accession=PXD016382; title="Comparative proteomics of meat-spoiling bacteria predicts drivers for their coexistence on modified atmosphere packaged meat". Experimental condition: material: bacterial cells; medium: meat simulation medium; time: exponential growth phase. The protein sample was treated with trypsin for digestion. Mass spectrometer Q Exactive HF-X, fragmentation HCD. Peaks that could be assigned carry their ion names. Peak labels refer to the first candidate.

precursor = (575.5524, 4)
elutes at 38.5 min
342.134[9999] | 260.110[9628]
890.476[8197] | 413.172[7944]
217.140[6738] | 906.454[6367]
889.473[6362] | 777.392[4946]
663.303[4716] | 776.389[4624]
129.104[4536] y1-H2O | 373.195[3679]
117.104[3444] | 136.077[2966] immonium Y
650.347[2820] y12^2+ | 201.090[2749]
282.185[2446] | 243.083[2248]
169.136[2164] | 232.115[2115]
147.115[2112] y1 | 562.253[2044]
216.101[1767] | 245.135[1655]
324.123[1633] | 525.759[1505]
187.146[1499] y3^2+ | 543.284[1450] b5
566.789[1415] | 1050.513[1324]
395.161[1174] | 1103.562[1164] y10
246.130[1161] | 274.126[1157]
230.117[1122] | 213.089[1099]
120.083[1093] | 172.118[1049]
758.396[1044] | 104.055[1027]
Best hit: LKDGEVTQEPVN(deam)GSNGYHIIK (35%); else LKDGEVTQEPVNGSN(deam)GYHIIK (30%)
These differ only in where the modification sits.